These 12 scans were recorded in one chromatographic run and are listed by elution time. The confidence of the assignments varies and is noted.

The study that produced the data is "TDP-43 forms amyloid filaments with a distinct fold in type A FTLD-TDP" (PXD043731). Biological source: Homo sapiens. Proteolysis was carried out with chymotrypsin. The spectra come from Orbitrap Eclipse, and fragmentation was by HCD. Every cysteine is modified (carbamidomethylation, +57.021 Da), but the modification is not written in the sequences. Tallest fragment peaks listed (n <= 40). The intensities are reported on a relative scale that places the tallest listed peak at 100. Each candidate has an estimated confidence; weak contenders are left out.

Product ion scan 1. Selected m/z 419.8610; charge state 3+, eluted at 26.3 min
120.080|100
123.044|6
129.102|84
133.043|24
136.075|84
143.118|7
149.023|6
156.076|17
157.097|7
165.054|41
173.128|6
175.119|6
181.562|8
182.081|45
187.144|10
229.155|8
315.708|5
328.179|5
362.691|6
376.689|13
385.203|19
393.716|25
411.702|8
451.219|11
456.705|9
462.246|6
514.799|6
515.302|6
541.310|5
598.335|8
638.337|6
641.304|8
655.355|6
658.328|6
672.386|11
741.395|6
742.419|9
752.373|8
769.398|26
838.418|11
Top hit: KTRPDGNCFY - 90%
Modified residues: only the fixed ones | Cleavages seen: 4 of 9 | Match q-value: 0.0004 | Protein: Ubiquitin thioesterase OTUB1 (OTUB1, Q96FW1) | Termini: one end was not made by the enzyme
Assignments: 182.081 = y1 | 598.335 = b5 | 655.355 = b6 | 328.179 = b6++ | 769.398 = b7 | 385.203 = b7++ | 638.337 = b6-NH3 | 752.373 = b7-NH3 | 376.689 = b7-NH3++ | 456.705 = b8-NH3++ | 120.080 = immonium F | 133.043 = immonium C(cam) | 136.075 = immonium Y

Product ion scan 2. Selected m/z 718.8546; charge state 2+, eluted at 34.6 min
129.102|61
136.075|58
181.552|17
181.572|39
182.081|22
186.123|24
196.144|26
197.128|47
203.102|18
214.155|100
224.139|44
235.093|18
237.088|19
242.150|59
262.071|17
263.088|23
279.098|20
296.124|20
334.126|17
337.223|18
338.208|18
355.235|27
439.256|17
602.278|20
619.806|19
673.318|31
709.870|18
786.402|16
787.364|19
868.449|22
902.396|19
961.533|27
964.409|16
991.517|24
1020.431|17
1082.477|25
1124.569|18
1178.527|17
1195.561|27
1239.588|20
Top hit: QLITGKEDAANNY - 90%
Modified residues: none | Cleavages seen: 4 of 12 | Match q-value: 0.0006 | Termini: one end was not made by the enzyme
Assignments: 182.081 = y1 | 296.124 = y2 | 1082.477 = y10 | 1195.561 = y11 | 242.150 = b2 | 355.235 = b3 | 279.098 = y2-NH3 | 964.409 = y9-NH3 | 1178.527 = y11-NH3 | 224.139 = b2-H2O | 337.223 = b3-H2O | 338.208 = b3-NH3 | 439.256 = b4-NH3 | 868.449 = b8-NH3 | 1124.569 = b11-NH3 | 619.806 = b12-NH3++ | 214.155 = a2 | 186.123 = internal GK | 136.075 = immonium Y

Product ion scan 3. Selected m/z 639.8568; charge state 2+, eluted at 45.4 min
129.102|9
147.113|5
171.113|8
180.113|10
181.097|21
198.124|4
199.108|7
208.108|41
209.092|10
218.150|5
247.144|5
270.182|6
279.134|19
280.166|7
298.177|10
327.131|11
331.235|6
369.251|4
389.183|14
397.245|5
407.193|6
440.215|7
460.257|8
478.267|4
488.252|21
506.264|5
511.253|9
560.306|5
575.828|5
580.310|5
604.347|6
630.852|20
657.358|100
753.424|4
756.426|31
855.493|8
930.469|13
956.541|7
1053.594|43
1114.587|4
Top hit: QPPTVVPGGDLAK - 99%
Modified residues: none | Cleavages seen: 10 of 12 | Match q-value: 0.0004 | Termini: one end was not made by the enzyme
Assignments: 147.113 = y1 | 218.150 = y2 | 331.235 = y3 | 560.306 = y6 | 657.358 = y7 | 756.426 = y8 | 855.493 = y9 | 956.541 = y10 | 1053.594 = y11 | 575.828 = y12++ | 129.102 = y1-H2O | 208.108 = b2-H2O | 209.092 = b2-NH3 | 407.193 = b4-NH3 | 506.264 = b5-NH3 | 604.347 = b6-H2O | 930.469 = b10-H2O | 1114.587 = b12-H2O | 198.124 = a2 | 630.852 = parent-H2O++ | 171.113 = internal PT-CO | 181.097 = internal PT-H2O | 199.108 = internal PT | 280.166 = internal PTV-H2O | 298.177 = internal PTV | 327.131 = internal PGGD | 397.245 = internal PTVV | 440.215 = internal PGGDL | 511.253 = internal PGGDLA

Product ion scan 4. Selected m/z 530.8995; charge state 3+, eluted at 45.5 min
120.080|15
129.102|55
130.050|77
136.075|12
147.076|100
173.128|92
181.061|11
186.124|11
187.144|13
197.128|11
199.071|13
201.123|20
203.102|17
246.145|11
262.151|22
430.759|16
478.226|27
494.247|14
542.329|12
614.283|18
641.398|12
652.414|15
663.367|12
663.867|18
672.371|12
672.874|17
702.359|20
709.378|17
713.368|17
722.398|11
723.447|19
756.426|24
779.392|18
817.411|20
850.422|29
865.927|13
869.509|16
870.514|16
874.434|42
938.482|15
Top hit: EDTEEHHLRDYF - 70%
Assignments: 713.368 = y5 | 850.422 = y6 | 494.247 = y7++ | 614.283 = y9-H2O++ | 120.080 = immonium F | 136.075 = immonium Y

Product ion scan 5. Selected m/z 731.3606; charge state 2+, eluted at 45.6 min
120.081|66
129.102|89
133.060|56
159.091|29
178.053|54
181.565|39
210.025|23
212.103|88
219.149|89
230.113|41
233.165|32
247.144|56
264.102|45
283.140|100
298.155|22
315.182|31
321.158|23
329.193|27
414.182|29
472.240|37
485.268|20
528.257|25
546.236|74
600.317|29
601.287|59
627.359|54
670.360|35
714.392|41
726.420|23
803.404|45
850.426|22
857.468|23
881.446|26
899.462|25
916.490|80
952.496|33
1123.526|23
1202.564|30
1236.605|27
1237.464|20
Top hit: VFANKQDLPNAMN - 90%
Modified residues: none | Cleavages seen: 5 of 12 | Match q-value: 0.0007 | Termini: one end was not made by the enzyme
Assignments: 133.060 = y1 | 264.102 = y2 | 546.236 = y5 | 247.144 = b2 | 803.404 = b7 | 916.490 = b8 | 670.360 = b6-H2O | 899.462 = b8-NH3 | 219.149 = a2 | 283.140 = internal PNA | 414.182 = internal PNAM | 120.081 = immonium F

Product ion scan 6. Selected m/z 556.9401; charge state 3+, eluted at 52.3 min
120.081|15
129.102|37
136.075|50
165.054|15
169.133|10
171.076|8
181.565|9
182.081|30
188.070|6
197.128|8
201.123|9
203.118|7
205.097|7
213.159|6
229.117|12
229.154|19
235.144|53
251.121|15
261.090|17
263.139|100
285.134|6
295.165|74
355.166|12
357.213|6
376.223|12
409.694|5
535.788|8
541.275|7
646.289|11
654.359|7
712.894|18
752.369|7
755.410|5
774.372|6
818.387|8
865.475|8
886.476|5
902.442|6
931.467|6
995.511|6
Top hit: KDCEIKQPVFGANY - 90%
Modified residues: only the fixed ones | Cleavages seen: 4 of 13 | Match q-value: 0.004 | Protein: WW domain-binding protein 2 (WBP2, Q969T9) | Termini: one end was not made by the enzyme
Assignments: 182.081 = y1 | 646.289 = b5 | 774.372 = b6 | 902.442 = b7 | 541.275 = b9-NH3++ | 120.081 = immonium F | 136.075 = immonium Y

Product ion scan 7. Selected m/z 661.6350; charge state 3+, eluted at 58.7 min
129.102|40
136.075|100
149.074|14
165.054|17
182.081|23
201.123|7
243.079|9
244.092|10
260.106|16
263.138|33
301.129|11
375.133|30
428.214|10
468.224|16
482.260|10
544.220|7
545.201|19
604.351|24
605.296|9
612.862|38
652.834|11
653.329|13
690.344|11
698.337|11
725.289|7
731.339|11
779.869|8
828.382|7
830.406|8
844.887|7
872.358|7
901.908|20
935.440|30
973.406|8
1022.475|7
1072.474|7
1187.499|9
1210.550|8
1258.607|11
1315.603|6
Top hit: MQDLKDVTNNVHYENY - 99%
Modified residues: none | Cleavages seen: 8 of 15 | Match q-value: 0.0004 | Protein: Septin-7 (SEPTIN7, Q16181) | Termini: one end was not made by the enzyme
Assignments: 182.081 = y1 | 725.289 = y5 | 260.106 = b2 | 375.133 = b3 | 731.339 = b6 | 830.406 = b7 | 1258.607 = b11 | 698.337 = b12++ | 779.869 = b13++ | 243.079 = b2-NH3 | 136.075 = immonium Y

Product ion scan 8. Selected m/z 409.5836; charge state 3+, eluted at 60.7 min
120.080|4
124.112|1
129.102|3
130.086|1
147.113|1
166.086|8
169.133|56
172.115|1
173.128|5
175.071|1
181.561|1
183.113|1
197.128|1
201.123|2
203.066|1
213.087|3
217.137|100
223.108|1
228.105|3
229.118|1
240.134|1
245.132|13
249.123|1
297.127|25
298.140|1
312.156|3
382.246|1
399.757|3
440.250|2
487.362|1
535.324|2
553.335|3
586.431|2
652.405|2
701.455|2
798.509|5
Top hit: LDSLPDVKIVK - 90%
Modified residues: none | Cleavages seen: 6 of 10 | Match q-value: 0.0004 | Protein: UDP-N-acetylglucosamine--peptide N-acetylglucosaminyltransferase 110 kDa subunit (OGT, O15294) | Termini: one end was not made by the enzyme
Assignments: 147.113 = y1 | 487.362 = y4 | 586.431 = y5 | 701.455 = y6 | 798.509 = y7 | 399.757 = y7++ | 229.118 = b2 | 129.102 = y1-H2O | 130.086 = y1-NH3 | 298.140 = b3-H2O | 201.123 = a2

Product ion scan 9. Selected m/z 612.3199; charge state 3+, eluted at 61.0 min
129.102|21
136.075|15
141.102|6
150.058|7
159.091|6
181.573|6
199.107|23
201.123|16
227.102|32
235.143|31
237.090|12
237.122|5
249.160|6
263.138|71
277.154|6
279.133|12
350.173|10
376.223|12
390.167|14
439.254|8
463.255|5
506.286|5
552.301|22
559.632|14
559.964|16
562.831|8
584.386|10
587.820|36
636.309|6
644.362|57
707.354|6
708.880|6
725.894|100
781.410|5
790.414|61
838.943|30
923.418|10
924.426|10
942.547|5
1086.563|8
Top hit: GTPEYLAPEVVGRQRY - 90%
Modified residues: none | Cleavages seen: 7 of 15 | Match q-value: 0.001 | Protein: CaM kinase-like vesicle-associated protein (CAMKV, Q8NCB2) | Termini: one end was not made by the enzyme
Assignments: 439.254 = y7++ | 552.301 = y9++ | 587.820 = y10++ | 644.362 = y11++ | 725.894 = y12++ | 790.414 = y13++ | 838.943 = y14++ | 559.632 = y14+++ | 1086.563 = y9-NH3 | 781.410 = y13-H2O++ | 199.107 = internal TP | 227.102 = internal PE | 249.160 = internal YL-CO | 277.154 = internal YL | 390.167 = internal PEY | 136.075 = immonium Y | 559.964 = y14+++ iso1

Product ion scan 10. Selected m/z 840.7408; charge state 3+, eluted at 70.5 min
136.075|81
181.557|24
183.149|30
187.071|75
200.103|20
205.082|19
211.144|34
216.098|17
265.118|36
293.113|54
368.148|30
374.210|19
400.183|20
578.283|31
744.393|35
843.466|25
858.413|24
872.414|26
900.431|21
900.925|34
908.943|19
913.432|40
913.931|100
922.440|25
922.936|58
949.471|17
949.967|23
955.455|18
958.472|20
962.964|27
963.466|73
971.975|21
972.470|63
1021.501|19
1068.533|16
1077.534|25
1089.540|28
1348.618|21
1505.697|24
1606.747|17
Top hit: ASGRTTGIVMDSGDGVTHTVPIYEG - 90%
Modified residues: none | Cleavages seen: 9 of 24 | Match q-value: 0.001 | Termini: one end was not made by the enzyme
Assignments: 205.082 = y2 | 368.148 = y3 | 578.283 = y5 | 216.098 = b3 | 744.393 = b8 | 843.466 = b9 | 1089.540 = b11 | 1348.618 = b14 | 922.440 = b19++ | 971.975 = b20++ | 187.071 = y2-H2O | 913.432 = b19-H2O++ | 913.931 = b19-NH3++ | 962.964 = b20-H2O++ | 963.466 = b20-NH3++ | 1068.533 = b22-NH3++ | 183.149 = internal PI-CO | 211.144 = internal PI | 265.118 = internal YE-CO | 293.113 = internal YE | 374.210 = internal PIY | 136.075 = immonium Y

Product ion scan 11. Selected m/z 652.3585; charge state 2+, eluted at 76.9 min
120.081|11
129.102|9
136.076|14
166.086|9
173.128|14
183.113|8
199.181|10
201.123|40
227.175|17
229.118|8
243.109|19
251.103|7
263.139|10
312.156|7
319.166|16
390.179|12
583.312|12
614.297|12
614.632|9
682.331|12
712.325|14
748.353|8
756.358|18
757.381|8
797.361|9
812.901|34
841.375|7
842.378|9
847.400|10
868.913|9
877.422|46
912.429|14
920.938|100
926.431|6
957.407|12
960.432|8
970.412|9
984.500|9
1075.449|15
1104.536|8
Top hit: ILVATSGDTGSAVL - 25%
Assignments: 227.175 = b2 | 984.500 = b11-H2O | 199.181 = a2

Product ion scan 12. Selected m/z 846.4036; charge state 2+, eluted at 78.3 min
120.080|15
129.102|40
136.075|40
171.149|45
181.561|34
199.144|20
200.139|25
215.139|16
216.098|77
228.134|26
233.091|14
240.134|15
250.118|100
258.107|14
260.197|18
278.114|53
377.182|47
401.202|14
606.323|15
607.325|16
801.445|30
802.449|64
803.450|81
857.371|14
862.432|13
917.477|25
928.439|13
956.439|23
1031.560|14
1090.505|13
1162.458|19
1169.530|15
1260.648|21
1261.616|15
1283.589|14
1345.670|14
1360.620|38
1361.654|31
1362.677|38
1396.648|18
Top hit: no peptide assigned